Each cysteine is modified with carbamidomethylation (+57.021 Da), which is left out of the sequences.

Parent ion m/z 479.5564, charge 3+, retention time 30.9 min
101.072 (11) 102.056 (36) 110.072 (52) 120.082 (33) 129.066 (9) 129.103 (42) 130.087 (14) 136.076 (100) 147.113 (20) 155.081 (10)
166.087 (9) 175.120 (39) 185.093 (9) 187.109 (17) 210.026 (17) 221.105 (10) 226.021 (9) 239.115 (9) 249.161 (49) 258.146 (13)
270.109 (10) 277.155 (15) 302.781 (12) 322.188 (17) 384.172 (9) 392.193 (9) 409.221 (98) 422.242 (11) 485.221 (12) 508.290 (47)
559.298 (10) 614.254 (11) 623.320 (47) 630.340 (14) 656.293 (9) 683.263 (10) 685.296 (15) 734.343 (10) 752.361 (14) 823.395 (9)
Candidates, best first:
* VM(+15.99)HTEAEDVSFR	95%
Mass error: +5.0 ppm
Explained intensity: 54%
Bonds covered: 9 of 11
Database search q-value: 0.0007
Measured neutral mass: 1435.647 Da
Peak labels: 175.120 (y1) | 322.188 (y2) | 409.221 (y3) | 508.290 (y4) | 623.320 (y5) | 752.361 (y6) | 823.395 (y7) | 384.172 (b3) | 485.221 (b4) | 685.296 (b6) | 392.193 (y3-NH3) | 734.343 (y6-H2O) | 187.109 (int(VS)) | 221.105 (int(HT-H2O)) | 239.115 (int(HT)) | 102.056 (Imm-E) | 110.072 (Imm-H) | 120.082 (Imm-F)

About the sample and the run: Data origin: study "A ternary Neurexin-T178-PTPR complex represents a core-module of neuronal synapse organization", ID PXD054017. The study covers Mus musculus and Rattus norvegicus. Enzymatic digestion was performed using trypsin. Dissociation method: HCD.